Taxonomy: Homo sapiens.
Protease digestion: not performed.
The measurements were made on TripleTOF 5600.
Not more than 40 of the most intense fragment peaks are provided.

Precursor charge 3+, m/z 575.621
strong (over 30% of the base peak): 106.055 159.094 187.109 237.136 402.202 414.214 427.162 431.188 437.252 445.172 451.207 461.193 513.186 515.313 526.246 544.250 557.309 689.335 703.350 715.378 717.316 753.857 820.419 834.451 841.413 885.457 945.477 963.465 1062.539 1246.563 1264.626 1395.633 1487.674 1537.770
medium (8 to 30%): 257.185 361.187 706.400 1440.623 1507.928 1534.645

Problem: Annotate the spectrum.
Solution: b3 +EEW = 445.172; b4 +V = 544.250; b7 +QKY = 963.465; b8 +V = 1062.539; b10 +SD = 1264.626; b11²⁺ +L = 689.335; b12²⁺ +E = 753.857; b3-H2O = 427.162; b4-H2O = 526.246; b7-H2O = 945.477; b10-H2O = 1246.563; internal VS = 187.109; internal WVQ = 414.214; immonium W = 159.094

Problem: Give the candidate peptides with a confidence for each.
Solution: EEWVQKYVSDLELS (0.99)

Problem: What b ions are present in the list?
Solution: b3, b4, b7, b8, b10, b11 and b12.

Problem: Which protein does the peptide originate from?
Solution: C-C motif chemokine 3-like 1 (CCL3L1, P16619), residues 79 to 92; number of other genes with the same peptide: 1.

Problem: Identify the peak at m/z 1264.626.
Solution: m/z 1264.626 represents b10, namely the first 10 residues (EEWVQKYVSD), charge 1+.